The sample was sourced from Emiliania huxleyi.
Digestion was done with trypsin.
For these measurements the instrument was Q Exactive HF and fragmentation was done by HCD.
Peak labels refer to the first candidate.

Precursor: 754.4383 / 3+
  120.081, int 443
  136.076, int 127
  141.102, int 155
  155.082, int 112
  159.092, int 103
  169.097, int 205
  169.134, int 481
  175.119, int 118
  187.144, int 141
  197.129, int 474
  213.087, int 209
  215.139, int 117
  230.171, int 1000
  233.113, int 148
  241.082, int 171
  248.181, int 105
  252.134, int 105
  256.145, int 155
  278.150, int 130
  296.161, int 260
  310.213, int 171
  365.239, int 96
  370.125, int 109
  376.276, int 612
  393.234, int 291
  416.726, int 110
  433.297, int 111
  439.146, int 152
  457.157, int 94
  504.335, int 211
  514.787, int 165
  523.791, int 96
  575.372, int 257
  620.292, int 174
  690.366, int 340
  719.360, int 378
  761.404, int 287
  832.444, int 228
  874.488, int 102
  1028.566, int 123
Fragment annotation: y1 +K(tmt) at 376.276, y2 +Q at 504.335, y3 +A at 575.372, b4 at 620.292, b5 +V at 719.360, b6 +L at 832.444, b8-18 at 1028.566, cleaved tag at 230.171
Assignment: (tmt)-DM(ox)GAVLLTLQALGSAAQK(tmt) (fairly confident)
PTMs: a TMT 6/10/11-plex tag on the N-terminus, oxidation on M2 and a TMT 6/10/11-plex tag on K18 | Molecular formula: C93[13C]8H175N23[15N]2O30S | Mass error: +2.8 ppm | Share of listed intensity explained: 34% | From protein: Calponin-homology (CH) domain-containing protein (EMIHUDRAFT_448230, R1E1H8) | Measured neutral mass: 2260.293 Da